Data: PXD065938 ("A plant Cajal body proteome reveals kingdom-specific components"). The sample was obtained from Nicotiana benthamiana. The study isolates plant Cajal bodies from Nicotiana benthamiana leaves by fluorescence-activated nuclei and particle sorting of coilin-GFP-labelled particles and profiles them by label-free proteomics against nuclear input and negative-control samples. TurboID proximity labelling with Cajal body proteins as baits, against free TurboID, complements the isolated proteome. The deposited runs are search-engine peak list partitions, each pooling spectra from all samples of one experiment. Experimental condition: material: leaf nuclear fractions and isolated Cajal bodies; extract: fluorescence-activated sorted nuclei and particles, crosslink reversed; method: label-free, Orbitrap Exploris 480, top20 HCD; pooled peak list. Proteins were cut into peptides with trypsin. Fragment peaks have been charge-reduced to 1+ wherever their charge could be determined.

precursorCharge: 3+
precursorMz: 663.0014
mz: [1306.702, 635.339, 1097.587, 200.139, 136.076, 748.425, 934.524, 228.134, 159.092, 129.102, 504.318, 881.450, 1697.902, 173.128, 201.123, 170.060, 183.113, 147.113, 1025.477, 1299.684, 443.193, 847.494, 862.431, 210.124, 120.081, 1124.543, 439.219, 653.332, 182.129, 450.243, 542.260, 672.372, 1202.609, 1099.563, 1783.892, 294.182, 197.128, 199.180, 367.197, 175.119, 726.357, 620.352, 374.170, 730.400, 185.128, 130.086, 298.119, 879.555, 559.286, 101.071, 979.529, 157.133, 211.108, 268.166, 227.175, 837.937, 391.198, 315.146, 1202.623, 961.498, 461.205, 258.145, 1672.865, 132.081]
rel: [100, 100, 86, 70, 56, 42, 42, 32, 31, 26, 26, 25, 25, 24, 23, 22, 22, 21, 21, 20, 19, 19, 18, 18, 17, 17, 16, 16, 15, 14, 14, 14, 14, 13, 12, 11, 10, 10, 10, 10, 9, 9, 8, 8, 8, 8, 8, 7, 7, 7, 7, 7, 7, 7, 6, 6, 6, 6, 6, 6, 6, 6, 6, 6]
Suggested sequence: WQDIKNPGSVN(deam)QDPIFK 0.55; alternatively WQDIKNPGSVNQ(deam)DPIFK 0.35
Peak identities for the first candidate: imm(Q) (101.071), imm(F) (120.081), y1-H2O (129.102), y1-NH3 (130.086), y1 (147.113), imm(W) (159.092), y2 (294.182), b2-NH3 (298.119), b2 (315.146), y4 (504.318), b5-H2O (653.332), y7 (862.431), y8 (961.498), y11 (1202.609), y15 (1672.865), y16-NH3 (1783.892)